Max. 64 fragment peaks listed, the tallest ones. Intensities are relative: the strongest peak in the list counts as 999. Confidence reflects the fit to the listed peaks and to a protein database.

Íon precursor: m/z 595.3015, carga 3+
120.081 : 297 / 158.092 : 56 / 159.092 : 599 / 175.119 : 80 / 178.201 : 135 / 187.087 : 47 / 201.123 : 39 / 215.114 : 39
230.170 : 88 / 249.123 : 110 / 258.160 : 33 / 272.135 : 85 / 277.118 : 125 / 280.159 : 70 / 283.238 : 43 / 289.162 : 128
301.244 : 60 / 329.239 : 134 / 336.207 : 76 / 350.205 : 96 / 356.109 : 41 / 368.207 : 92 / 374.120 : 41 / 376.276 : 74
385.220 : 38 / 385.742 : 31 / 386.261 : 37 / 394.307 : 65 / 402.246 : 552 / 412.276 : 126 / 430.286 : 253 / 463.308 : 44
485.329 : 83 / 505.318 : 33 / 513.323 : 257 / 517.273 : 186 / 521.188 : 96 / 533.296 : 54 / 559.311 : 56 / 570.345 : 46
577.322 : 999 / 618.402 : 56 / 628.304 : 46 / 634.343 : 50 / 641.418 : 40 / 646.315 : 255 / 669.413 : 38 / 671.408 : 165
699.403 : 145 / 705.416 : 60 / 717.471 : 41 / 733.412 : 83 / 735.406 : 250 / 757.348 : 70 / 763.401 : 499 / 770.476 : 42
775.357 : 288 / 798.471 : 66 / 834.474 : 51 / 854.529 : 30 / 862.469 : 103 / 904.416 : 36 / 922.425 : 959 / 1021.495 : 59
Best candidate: [+229.1629]-VTM[+15.9949]WVFEEDIGGR
Chance of being right: 99%
Mods: a TMT 6/10/11-plex tag on the N-terminus and oxidation on M3; Precursor mass error: +0.7 ppm; Explained intensity: 81%; From protein: Glycerol-3-phosphate dehydrogenase [NAD(+)], cytoplasmic (Gpd1, P13707); Residues: 36-48; Taxon: Mus musculus
Ion assignments: y1 (175.119); y3 (289.162); y4 (402.246); y5 (517.273); y6 (646.315); y7 (775.357); y8 (922.425); y9 (1021.495); b1 (329.239); b2 (430.286); b3 (577.322); b4 (763.401); b5 (862.469); y1-NH3 (158.092); y2-NH3 (215.114); y3-NH3 (272.135); y4-NH3 (385.220); y6-H2O (628.304); y7-H2O (757.348); y8-H2O (904.416); b2-H2O (412.276); b3-CH4SO (513.323); b3-H2O (559.311); b4-CH4SO (699.403); b5-CH4SO (798.471); a1 (301.244); a4 (735.406); a5 (834.474); int(FE-CO) (249.123); int(FE) (277.118); int(EED-H2O) (356.109); int(EED) (374.120); int(FEED) (521.188); immonium F (120.081); immonium W (159.092); intact tag (230.170)

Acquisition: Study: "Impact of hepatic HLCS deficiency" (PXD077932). Sample from Mus musculus. The sample: run type: fraction series; material: liver; genotype: Hlcs floxed; time: 24 h fasted; tmt mix: eGFP-injected control and iCre-injected Hlcs liver knockout; fraction: 2. The digest was prepared with trypsin. The fragmentation method was HCD, and the measurements were made on Orbitrap Fusion Lumos.